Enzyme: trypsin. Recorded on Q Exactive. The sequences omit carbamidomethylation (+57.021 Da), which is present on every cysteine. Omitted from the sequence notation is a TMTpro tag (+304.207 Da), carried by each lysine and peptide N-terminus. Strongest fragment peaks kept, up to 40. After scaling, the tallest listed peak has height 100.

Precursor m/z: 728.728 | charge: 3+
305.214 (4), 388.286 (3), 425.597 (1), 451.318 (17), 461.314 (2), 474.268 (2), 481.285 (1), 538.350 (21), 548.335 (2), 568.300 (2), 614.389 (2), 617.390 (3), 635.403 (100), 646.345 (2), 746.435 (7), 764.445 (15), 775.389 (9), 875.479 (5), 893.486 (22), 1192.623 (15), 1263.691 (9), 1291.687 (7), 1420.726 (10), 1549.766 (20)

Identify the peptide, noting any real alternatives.
RGISSSNEGVEEPSK [99%]

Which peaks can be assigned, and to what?
305.214 tag ion | 451.318 y1 | 461.314 b1 | 538.350 y2 | 568.300 b8 2+ | 614.389 b3-NH3 | 617.390 y3-H2O | 635.403 y3 | 646.345 b10 2+ | 746.435 y4-H2O | 764.445 y4 | 775.389 b12 2+ | 875.479 b6-NH3 | 893.486 y5 | 1192.623 b9 | 1263.691 a10 | 1291.687 b10 | 1420.726 b11 | 1549.766 b12

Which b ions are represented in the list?
b1, b8, b9, b10, b11 and b12.

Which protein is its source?
CDKN2A-interacting protein (CDKN2AIP, Q9NXV6), residues 128 to 142.